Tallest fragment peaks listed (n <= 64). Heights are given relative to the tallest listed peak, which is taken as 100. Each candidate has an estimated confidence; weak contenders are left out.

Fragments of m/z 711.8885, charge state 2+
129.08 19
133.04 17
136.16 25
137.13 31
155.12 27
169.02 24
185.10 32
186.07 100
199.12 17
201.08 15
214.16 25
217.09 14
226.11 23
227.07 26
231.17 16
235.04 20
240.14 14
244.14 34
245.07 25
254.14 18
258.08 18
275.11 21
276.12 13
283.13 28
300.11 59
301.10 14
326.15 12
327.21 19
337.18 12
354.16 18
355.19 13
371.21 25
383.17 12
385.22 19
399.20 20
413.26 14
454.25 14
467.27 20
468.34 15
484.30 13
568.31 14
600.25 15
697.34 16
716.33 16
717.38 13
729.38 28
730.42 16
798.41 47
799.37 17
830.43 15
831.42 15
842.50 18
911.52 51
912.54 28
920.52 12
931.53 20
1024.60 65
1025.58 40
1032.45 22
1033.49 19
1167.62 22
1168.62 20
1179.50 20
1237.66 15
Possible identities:
1) GQNVLLTENAEVK[Label:13C(6)15N(2)] | confident, 99%
Mods: a heavy SILAC label on K13; Molecular formula: C54[13C]6H103N15[15N]2O22; Precursor mass error: +1.3 ppm; Bond coverage: 11 of 12; Measured neutral mass: 1421.762 Da; Order taken from the database: G1-Q2
Annotation:
m/z 155.12: y(1)
m/z 254.14: y(2)
m/z 383.17: y(3)
m/z 454.25: y(4)
m/z 568.31: y(5)
m/z 697.34: y(6)
m/z 798.41: y(7)
m/z 911.52: y(8)
m/z 1024.60: y(9)
m/z 1237.66: y(11)
m/z 186.07: b(2)
m/z 300.11: b(3)
m/z 399.20: b(4)
m/z 137.13: y(1)-H2O
m/z 169.02: b(2)-NH3
m/z 283.13: b(3)-NH3
m/z 371.21: a(4)
m/z 484.30: a(5)
m/z 799.37: y(7) isotope
m/z 912.54: y(8) isotope
m/z 1025.58: y(9) isotope

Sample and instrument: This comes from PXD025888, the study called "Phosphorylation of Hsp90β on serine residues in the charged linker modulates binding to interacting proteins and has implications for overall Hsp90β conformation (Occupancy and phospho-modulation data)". Taxon: Homo sapiens. Mass spectrometer: Orbitrap Fusion. Fragment m/z values are accurate only to about 0.5.